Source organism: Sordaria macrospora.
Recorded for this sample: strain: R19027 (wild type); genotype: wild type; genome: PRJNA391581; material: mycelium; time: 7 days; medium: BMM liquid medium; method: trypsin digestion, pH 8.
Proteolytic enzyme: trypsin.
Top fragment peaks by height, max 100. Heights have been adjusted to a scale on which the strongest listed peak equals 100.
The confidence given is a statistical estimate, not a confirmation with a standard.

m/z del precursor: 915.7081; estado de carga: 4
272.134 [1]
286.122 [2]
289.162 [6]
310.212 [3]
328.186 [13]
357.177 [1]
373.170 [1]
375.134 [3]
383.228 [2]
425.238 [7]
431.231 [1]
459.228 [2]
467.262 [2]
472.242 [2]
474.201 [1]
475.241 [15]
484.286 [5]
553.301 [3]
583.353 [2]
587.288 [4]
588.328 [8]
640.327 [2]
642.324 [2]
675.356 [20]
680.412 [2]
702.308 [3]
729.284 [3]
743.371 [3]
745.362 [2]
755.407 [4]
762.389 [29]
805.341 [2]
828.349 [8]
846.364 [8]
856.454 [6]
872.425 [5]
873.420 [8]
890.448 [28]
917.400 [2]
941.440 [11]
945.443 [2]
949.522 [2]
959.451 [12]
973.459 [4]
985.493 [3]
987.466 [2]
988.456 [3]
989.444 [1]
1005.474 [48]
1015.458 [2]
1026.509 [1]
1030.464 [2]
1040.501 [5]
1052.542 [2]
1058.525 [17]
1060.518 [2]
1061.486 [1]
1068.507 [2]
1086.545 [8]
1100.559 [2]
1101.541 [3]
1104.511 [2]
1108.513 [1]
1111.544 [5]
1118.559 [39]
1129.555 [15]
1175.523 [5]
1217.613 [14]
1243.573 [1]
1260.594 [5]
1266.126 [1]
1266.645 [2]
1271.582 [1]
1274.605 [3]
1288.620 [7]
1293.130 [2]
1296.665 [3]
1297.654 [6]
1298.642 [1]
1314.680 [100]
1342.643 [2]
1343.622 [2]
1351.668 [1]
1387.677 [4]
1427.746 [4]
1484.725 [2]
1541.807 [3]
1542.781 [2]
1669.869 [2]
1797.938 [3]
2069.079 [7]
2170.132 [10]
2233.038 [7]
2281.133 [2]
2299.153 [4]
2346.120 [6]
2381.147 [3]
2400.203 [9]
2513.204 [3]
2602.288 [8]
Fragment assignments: y2-17 272.134, y2 289.162, int(LPV) 310.212, b3 328.186, int(IDQ) 357.177, int(DGSI) 373.170, int(DMQ) 375.134, int(PVID) 425.238, a4 431.231, b4 459.228, y3 475.241, int(KQNL) 484.286, int(PVIDQ) 553.301, b5 587.288, y4 588.328, int(PVIDQS) 640.327, y5 675.356, b6 702.308, y6-17 745.362, y6 762.389, b8-18 828.349, b8 846.364, y7-17 873.420, y7 890.448, b9-18 941.440, b9 959.451, y8-18 987.466, y8-17 988.456, y8 1005.474, b10-18 1040.501, b10 1058.525, y9-18 1100.559, y9-17 1101.541, b21-17^2 1108.513, y30^3 1111.544, y9 1118.559, b11 1129.555, y10 1217.613, b12-17 1243.573, b12 1260.594, y22^2 1266.126, y23-17^2 1293.130, y11-18 1296.665, y11-17 1297.654, y11 1314.680, b13-18 1343.622, b28-17^2 1484.725, y13 1541.807, y14 1669.869, y18 2069.079, y19 2170.132, b21 2233.038, y20-18 2281.133, y20 2299.153, b22 2346.120, y21 2400.203, y23 2602.288
Interpretation: VLDMQDGSIVAMTETGDVKQNLPVIDQSSLWNR
Confidence: very high, 99%
Elemental formula: C156H255N43O54S2; Theoretical neutral mass: 3658.7971 Da; Bonds covered: 25 of 32; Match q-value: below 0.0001; Measured neutral mass: 3658.803 Da; Order not shown by the fragments: V1-D3, G7-S8, G16-K19, N32-R33